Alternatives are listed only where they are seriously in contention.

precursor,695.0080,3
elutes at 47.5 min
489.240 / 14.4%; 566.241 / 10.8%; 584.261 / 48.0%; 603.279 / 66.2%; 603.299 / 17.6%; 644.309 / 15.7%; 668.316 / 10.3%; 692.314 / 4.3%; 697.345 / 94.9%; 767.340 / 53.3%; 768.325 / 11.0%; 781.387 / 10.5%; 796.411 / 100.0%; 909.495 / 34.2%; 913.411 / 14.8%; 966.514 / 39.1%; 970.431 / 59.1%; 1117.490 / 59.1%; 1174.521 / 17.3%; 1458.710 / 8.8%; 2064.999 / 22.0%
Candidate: KPDENIVLGFGFYNYLHG (secure)
Elemental formula: C99H139N23O27
Theoretical neutral mass: 2082.0211 Da
Mass error: -9.1 ppm
Explained intensity: 81%
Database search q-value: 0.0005
Protein: Laccase BP76 (A0A0S3AND7)
Precursor neutral mass: 2082.002 Da
Peptide ends: one end was not made by the enzyme
Identified fragments: y4 (489.240); b5 (584.261); y5 (603.279); y11++ (644.309); internal-PDENIV (668.316); b6 (697.345); b7 (796.411); b8 (909.495); y7 (913.411); b9 (966.514); y8 (970.431); y9 (1117.490); y10 (1174.521)

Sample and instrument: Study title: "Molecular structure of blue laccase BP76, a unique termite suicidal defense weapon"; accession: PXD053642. Organism of origin: Neocapritermes taracua. Experimental condition: material: purified blue laccase BP76 protein; extract: LysC and trypsin digest. The peptides come from proteins digested with trypsin. Instrument | timsTOF SCP.